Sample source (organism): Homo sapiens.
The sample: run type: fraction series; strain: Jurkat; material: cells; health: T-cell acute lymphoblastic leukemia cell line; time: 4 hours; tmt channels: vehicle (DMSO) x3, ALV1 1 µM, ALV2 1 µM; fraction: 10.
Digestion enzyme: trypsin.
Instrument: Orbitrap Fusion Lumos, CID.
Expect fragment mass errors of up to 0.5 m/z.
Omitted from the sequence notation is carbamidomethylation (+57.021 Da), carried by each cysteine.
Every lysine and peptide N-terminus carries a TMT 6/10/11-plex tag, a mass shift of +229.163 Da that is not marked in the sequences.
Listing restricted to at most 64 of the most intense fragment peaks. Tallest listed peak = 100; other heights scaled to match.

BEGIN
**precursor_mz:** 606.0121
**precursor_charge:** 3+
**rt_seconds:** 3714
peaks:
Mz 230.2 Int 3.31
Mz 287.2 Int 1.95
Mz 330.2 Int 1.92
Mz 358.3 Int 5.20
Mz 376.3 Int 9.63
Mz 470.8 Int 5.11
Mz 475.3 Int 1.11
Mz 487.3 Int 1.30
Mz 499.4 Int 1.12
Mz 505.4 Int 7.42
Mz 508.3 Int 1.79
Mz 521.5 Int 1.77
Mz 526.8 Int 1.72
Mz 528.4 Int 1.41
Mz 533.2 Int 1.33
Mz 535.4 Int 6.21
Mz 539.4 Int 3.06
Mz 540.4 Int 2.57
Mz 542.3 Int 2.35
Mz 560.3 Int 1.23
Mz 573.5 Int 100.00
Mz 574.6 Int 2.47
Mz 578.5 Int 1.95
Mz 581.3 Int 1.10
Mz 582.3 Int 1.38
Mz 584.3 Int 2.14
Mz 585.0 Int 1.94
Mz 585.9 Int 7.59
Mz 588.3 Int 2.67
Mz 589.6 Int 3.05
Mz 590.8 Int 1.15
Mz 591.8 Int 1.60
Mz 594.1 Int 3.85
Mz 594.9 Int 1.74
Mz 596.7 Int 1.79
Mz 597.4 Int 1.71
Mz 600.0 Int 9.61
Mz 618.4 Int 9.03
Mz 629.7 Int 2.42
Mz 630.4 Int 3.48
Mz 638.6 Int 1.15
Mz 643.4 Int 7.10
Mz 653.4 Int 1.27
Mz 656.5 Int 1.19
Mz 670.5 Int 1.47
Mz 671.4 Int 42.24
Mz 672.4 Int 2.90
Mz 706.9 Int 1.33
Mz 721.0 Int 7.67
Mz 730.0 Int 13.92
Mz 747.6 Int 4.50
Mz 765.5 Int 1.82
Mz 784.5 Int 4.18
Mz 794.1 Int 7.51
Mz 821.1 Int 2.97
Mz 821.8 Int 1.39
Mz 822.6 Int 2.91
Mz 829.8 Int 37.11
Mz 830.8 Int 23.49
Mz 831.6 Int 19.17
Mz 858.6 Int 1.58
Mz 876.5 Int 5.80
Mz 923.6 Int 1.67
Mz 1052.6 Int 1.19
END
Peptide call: GAPSEIREELEK - 99%
Calculated mass: 1815.0144 Da; Matched intensity: 54%; Protein: Divergent protein kinase domain 1A (DIPK1A, Q5T7M9); Position in protein: 377-388; Taxon: Homo sapiens; Order not fixed by the main ion series: G1-A2, P3-S4
Interpreted peaks:
- y7^2, 573.5
- b5, 671.4
- y10^2, 730.0
- y1, 376.3
- b9^2, 600.0
- y3, 618.4
- y2, 505.4
- a5, 643.4
- b8^2, 535.4
- y5, 876.5
- b7^2, 470.8
- y4, 747.6
- b6, 784.5
- b4, 542.3